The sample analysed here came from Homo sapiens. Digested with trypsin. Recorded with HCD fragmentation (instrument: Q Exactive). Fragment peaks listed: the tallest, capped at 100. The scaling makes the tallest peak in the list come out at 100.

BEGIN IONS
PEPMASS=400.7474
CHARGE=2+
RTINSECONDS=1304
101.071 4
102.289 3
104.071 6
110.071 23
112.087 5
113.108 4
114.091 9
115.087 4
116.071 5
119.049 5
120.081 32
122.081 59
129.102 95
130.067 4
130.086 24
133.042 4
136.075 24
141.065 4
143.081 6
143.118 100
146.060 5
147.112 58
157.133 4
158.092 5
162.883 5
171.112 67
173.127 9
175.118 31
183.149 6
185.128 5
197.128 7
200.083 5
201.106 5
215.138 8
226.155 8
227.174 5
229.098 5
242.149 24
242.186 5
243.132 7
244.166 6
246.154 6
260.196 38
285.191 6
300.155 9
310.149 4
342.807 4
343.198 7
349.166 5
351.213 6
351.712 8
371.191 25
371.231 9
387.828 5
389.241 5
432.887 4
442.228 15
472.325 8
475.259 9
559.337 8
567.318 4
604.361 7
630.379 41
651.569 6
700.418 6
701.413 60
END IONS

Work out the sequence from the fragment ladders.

The neutral mass calculated from the precursor m/z 400.7474 and charge 2+ is 799.480 Da.

The y ladder begins at 19.018 (water plus a proton) and is read from the C-terminus:
y1 147.112: +128.094 = K
y2 260.196: +113.084 = L/I
y3 389.241: +129.045 = perhaps E
y5 559.337: +170.096 = a gap that could be A + V, or G + L/I
y6 630.379: +71.042 = A
y7 701.413: +71.034 = A
Remainder from the last y ion to MH+: 99.07 = V

b ions read from the N-terminal end; the starting point is a proton (1.007):
b2 171.112: +170.105 = a gap that could be A + V, or G + L/I
b3 242.149: +71.037 = A

These steps get as far as VAA(170.096 Da)(129.045 Da)LK, leaving the gaps open. Read L as L or I.

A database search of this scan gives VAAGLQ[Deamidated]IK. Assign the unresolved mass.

GL weighs 170.106, for the gap of 170.096.
Q[Deamidated] weighs 129.043, for the gap of 129.045.
Total: 799.480 Da calculated, 799.480 Da from the precursor.

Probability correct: 98%
Ion assignments:
  147.112 y1
  260.196 y2
  389.241 y3
  559.337 y5
  630.379 y6
  701.413 y7
  351.213 y7++
  171.112 b2
  242.149 b3
  129.102 y1-H2O
  130.086 y1-NH3
  242.186 y2-H2O
  371.231 y3-H2O
  143.118 a2
  115.087 AA-CO internal
  143.081 AA internal
  215.138 LQ[Deamidated]-CO internal
  243.132 LQ[Deamidated] internal
  300.155 GLQ[Deamidated] internal
  371.191 AGLQ[Deamidated] internal